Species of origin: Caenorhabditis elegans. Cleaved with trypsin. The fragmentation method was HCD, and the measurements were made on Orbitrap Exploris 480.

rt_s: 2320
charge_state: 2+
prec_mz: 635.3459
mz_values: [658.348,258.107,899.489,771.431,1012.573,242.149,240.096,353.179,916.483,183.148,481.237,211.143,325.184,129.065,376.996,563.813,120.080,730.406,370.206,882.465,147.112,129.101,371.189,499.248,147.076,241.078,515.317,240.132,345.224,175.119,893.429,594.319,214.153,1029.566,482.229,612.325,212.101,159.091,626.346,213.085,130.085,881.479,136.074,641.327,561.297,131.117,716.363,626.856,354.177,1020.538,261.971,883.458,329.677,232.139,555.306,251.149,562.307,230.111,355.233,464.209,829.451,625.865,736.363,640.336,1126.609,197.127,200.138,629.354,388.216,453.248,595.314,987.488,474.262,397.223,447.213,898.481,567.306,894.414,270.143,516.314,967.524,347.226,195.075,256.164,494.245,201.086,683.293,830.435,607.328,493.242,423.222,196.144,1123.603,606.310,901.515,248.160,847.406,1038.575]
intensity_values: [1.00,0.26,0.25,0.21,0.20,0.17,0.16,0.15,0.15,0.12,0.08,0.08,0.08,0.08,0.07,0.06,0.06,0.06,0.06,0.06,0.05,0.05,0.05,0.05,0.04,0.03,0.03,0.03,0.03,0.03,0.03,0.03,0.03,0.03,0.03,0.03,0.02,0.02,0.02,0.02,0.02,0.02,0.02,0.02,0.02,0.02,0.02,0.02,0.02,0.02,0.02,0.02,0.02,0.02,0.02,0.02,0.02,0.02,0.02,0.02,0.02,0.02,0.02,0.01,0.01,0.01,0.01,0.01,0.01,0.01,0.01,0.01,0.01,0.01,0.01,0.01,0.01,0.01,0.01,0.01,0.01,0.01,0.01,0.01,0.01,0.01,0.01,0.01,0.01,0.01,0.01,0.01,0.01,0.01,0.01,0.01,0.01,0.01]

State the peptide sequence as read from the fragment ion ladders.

The precursor ion (m/z 635.3459, charge 2+) has a neutral mass of 1268.677 Da.

y series, read from the C-terminus, starting from water plus a proton (19.018):
y1 175.119: +156.101 = R
y2 232.139: +57.020 = G
y3 345.224: +113.085 = L/I
y4 474.262: +129.038 = E
y5 561.297: +87.035 = S
y6 658.348: +97.051 = P
y7 771.431: +113.083 = L/I
y8 899.489: +128.058 = Q
y9 1012.573: +113.084 = L/I
Remainder from the last y ion to MH+: 257.11 = a gap (could be A + W, or E + Q, in either order)

The b-ion series, read from the N-terminus, with a start of 1.007 (one proton):
b2 258.107: +257.100 = a gap (could be A + W, or C(+57.02) + P, or E + Q, in either order)
b3 371.189: +113.082 = L/I
b4 499.248: +128.059 = Q
b5 612.325: +113.077 = L/I

Together the steps give {257.100}LQLPSELGR, with each open stretch written as its mass. L = Leu or Ile.

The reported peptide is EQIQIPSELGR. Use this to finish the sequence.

EQ weighs 257.101, for the gap of 257.100.
Calculated mass 1268.672 Da; observed 1268.677 Da.

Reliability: 99%
Fragment ions:
* 175.119 = y1
* 183.148 = int IP-28
* 211.143 = int IP
* 214.153 = int QI-28
* 230.111 = a2
* 232.139 = y2
* 240.096 = b2-18
* 241.078 = b2-17
* 242.149 = int QI
* 258.107 = b2
* 329.677 = y6^2
* 345.224 = y3
* 353.179 = b3-18
* 355.233 = int IQI
* 370.206 = int QIQ
* 371.189 = b3
* 474.262 = y4
* 481.237 = b4-18
* 499.248 = b4
* 561.297 = y5
* 562.307 = y10-17^2
* 594.319 = b5-18
* 612.325 = b5
* 640.336 = y6-18
* 641.327 = y6-17
* 658.348 = y6
* 771.431 = y7
* 881.479 = y8-18
* 882.465 = y8-17
* 899.489 = y8
* 1012.573 = y9
* 1020.538 = b9-18
* 1123.603 = y10-17